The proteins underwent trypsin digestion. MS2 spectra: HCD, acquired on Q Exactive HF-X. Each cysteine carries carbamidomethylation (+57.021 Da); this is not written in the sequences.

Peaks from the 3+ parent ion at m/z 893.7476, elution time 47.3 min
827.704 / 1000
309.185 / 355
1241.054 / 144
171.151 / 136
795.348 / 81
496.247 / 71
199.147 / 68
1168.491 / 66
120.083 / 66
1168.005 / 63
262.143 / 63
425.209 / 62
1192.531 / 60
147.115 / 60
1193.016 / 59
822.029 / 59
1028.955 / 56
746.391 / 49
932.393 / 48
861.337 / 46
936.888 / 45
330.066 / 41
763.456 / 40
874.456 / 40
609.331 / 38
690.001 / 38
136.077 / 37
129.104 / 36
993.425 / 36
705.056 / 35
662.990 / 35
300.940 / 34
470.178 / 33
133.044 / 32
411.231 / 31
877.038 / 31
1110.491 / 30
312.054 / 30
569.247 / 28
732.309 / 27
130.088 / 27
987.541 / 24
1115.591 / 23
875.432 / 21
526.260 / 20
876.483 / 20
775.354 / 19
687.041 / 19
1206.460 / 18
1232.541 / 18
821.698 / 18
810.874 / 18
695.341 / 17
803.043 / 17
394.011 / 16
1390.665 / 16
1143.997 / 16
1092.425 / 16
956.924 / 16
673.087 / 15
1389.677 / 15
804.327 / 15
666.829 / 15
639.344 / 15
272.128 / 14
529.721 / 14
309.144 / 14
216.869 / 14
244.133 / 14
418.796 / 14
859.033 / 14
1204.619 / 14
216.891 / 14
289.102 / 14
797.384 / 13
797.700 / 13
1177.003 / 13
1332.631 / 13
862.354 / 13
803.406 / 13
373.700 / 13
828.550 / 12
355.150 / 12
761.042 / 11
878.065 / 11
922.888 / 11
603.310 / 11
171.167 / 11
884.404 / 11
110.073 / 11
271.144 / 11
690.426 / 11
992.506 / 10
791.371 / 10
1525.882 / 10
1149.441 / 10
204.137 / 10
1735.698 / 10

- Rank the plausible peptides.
  VVPPCDVYEACGGCQLQHLAYDK
Assignment confidence: almost certain, 99%
Competing matches: none

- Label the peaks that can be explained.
  110.073: H immonium
129.104: y(1)-H2O
130.088: y(1)-NH3
133.044: C(cam) immonium
136.077: Y immonium
147.115: y(1)
171.151: a(2)
199.147: b(2)
244.133: y(2)-H2O
262.143: y(2)
289.102: internal ACG
355.150: internal PPC
373.700: y(6)²⁺
425.209: y(3)
470.178: internal PPCD
496.247: y(4)
569.247: internal PPCDV
609.331: y(5)
666.829: y(11)²⁺
695.341: y(12)²⁺
732.309: internal PPCDVY
746.391: y(6)
775.354: y(13)²⁺
795.348: y(20)³⁺
810.874: y(14)²⁺
827.704: y(21)³⁺
874.456: y(7)
956.924: y(16)²⁺
987.541: y(8)
1115.591: y(9)
1143.997: y(19)²⁺
1192.531: y(20)²⁺
1232.541: y(21)-NH3²⁺
1241.054: y(21)²⁺
1389.677: y(12)